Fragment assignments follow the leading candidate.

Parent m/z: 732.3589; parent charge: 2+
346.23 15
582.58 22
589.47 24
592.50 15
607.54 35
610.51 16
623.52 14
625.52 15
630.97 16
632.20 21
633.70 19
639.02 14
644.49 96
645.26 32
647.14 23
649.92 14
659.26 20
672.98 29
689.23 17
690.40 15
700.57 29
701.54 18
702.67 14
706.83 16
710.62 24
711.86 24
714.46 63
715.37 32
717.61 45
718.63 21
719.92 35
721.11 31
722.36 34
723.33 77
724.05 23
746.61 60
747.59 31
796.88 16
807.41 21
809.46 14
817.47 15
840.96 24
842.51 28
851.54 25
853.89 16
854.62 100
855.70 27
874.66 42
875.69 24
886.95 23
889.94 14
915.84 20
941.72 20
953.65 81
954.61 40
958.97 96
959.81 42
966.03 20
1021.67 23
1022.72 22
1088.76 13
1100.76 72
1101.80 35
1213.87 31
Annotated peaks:
y7: 854.62
y8: 953.65
prec-H2O++: 723.33
y9: 1100.76
y8 iso1: 954.61
y9 iso1: 1101.80
y10: 1213.87
y7 iso1: 855.70
a5: 582.58
b5: 610.51
b5-H2O: 592.50
b3-H2O: 346.23
y5: 625.52
Candidates, best first:
1. YSLFVNDYIDSK: very strong, 99%
Molecular formula: C68H98N14O22
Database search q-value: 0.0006
Residues the ladder does not order: Y1-S2, N6-D7, Y8-K12

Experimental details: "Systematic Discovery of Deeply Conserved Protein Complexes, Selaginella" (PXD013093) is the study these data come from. Source species: Selaginella moellendorffii. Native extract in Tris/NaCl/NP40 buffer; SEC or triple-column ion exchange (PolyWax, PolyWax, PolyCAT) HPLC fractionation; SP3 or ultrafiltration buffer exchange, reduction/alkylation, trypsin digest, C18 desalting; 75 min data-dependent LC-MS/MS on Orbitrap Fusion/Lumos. The sample: run type: fraction series; material: green tissue; extract: native protein extract, size exclusion chromatography; fraction: SEC fraction 04. Digest: trypsin. Spectra were acquired on Orbitrap Fusion Lumos. The fragment scans are low resolution (about ±0.5 m/z).